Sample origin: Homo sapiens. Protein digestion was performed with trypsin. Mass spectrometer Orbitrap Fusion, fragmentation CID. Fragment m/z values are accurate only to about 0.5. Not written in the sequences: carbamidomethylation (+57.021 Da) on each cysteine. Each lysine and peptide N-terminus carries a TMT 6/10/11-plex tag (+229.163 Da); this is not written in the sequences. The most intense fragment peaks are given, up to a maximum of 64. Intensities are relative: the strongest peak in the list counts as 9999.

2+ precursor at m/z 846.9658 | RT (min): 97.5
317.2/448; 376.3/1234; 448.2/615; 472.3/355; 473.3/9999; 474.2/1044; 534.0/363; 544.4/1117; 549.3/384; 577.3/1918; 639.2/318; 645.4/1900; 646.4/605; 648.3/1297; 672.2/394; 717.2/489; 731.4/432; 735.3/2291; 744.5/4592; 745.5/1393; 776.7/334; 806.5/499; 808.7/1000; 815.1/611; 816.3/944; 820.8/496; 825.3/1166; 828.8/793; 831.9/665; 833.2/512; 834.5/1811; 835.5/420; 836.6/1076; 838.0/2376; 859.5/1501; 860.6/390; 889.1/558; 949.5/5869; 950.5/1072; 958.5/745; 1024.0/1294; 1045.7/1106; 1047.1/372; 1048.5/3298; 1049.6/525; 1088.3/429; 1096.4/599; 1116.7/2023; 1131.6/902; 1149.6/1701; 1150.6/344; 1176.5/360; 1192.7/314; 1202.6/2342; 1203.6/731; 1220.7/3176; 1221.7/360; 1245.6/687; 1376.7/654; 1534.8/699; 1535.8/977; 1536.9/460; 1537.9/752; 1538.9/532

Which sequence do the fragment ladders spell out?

Given a precursor m/z of 846.9658 and a charge of 2+, the neutral mass equals 1691.917 Da.

y series from the C-terminal end, starting value H2O + H+ (19.018):
y1 376.3: +357.3 = K(+229.16)
y2 473.3: +97.0 = P
y3 544.4: +71.1 = A
y4 645.4: +101.0 = T
y5 744.5: +99.1 = V
y6 859.5: +115.0 = D
y7 958.5: +99.0 = V
y8 1045.7: +87.2 = S
y9 1116.7: +71.0 = A
y10 1245.6: +128.9 = E
y11 1376.7: +131.1 = M
MH+ exceeds the last y ion by 316.2, corresponding to S with the terminal +229.16

b series | from N-terminus | start H+ (1.007):
b1 317.2: +316.2 = S with the terminal +229.16
b2 448.2: +131.0 = M
b3 577.3: +129.1 = E
b4 648.3: +71.0 = A
b5 735.3: +87.0 = S
b6 834.5: +99.2 = V
b7 949.5: +115.0 = D
b8 1048.5: +99.0 = V
b9 1149.6: +101.1 = T
b10 1220.7: +71.1 = A
The gap from the last b ion to the whole peptide (MH+, less water) is 454.2, which corresponds to a mass that would fit K(+229.16) + P

The matched peptide reads SMEASVDVTAPK and has a calculated mass of 1691.917 Da.

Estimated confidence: 0.99
Fragment assignments: y2 473.3; b7 949.5; y5 744.5; b8 1048.5; b10 1220.7; parent-H2O^2+ 838.0; b10-H2O 1202.6; b5 735.3; y9 1116.7; b3 577.3; y4 645.4; b6 834.5; b9 1149.6; y6 859.5; y5 isotope 745.5; b4 648.3; y1 376.3; y3 544.4; y8 1045.7; b7 isotope 950.5; y2 isotope 474.2; b9-H2O 1131.6; y7 958.5; y10 1245.6; y11 1376.7; b2 448.2; y4 isotope 646.4; b8 isotope 1049.6; a6 806.5; b5-H2O 717.2; b1 317.2; b6 isotope 835.5; y6 isotope 860.6; a3 549.3; b10 isotope 1221.7; b9 isotope 1150.6; a10 1192.7